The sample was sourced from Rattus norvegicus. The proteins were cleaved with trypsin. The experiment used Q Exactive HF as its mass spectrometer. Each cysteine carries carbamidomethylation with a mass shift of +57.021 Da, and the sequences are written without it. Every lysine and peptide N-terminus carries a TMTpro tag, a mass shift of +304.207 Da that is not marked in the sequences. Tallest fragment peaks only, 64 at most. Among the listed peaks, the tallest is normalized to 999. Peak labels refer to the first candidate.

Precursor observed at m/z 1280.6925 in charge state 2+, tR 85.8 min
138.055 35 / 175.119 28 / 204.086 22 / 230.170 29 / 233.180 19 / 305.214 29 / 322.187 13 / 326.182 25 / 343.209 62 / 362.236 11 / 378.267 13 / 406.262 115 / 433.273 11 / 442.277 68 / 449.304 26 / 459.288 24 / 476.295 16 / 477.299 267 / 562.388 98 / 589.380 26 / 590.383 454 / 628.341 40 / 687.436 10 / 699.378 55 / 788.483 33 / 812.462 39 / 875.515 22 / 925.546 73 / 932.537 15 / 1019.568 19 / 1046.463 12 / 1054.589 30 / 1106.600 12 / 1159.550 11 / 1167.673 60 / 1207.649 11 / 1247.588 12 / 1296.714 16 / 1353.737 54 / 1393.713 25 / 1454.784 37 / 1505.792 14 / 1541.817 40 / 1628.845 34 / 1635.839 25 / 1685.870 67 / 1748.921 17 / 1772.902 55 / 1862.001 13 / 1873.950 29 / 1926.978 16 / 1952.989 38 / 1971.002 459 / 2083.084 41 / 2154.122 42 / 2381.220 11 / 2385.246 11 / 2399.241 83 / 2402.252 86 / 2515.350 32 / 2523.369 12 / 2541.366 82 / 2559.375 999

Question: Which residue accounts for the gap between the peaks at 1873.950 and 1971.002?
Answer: That is a gap of 97.052, so it matches proline (P) (residue mass 97.053).

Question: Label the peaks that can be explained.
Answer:
y1 175.12
tag ion 305.21
y3-NH3 326.18
y3 343.21
a1 378.27
b1 406.26
y4 442.28
a2 449.30
b2-H2O 459.29
b2 477.30
a3 562.39
b3 590.38
y6 628.34
b4 687.44
y7 699.38
b5 788.48
y8 812.46
b6 875.52
y9 925.55
b7 932.54
b8 1019.57
y10 1054.59
b9 1106.60
y11 1167.67
b10 1207.65
y12 1296.71
y13 1353.74
b12 1393.71
y14 1454.78
y15 1541.82
y16 1628.85
b14 1635.84
y17 1685.87
b15 1748.92
y18 1772.90
b16 1862.00
y19 1873.95
y20-H2O 1952.99
y20 1971.00

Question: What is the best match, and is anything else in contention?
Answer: TALPTSGSSTGELELLAGEVPAR (confidence 99%)

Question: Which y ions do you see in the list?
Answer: y1, y3, y4, y6, y7, y8, y9, y10, y11, y12, y13, y14, y15, y16, y17, y18, y19 and y20.

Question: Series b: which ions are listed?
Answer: b1, b2, b3, b4, b5, b6, b7, b8, b9, b10, b12, b14, b15 and b16.

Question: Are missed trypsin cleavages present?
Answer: No.

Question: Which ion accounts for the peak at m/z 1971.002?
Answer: The peak at m/z 1971.002 comes from y20, that is, the last 20 residues (PTSGSSTGELELLAGEVPAR), charge 1+.